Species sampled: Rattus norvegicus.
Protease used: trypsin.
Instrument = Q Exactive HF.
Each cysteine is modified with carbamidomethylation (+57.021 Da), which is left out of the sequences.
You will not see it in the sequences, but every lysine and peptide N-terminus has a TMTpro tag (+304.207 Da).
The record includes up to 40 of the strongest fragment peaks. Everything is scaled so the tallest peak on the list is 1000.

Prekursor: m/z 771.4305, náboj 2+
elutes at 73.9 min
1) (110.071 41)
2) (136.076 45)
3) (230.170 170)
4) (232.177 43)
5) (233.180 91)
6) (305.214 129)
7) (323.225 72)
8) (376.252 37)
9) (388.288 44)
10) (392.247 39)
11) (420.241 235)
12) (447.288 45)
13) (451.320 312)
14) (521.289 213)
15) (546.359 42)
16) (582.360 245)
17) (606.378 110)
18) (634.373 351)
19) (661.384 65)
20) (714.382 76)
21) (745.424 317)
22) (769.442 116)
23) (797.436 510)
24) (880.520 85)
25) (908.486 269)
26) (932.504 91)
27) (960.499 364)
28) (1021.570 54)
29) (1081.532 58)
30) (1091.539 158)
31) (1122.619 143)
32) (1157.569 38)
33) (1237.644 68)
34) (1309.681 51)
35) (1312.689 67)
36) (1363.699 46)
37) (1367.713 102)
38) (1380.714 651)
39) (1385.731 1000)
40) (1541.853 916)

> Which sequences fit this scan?
DTLYYMK
Certainty: almost certain

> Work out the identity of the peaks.
* 136.076 = immonium Y
* 305.214 = intact tag
* 392.247 = a1
* 420.241 = b1
* 451.320 = y1
* 521.289 = b2
* 582.360 = y2
* 606.378 = a3
* 634.373 = b3
* 745.424 = y3
* 769.442 = a4
* 797.436 = b4
* 908.486 = y4
* 932.504 = a5
* 960.499 = b5
* 1021.570 = y5
* 1091.539 = b6
* 1122.619 = y6
* 1541.853 = parent

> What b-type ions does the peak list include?
b1, b2, b3, b4, b5 and b6.

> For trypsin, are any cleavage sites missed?
Count: 0.

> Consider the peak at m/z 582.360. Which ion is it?
The peak at m/z 582.360 comes from y2, that is, the last 2 residues (MK), charge 1+.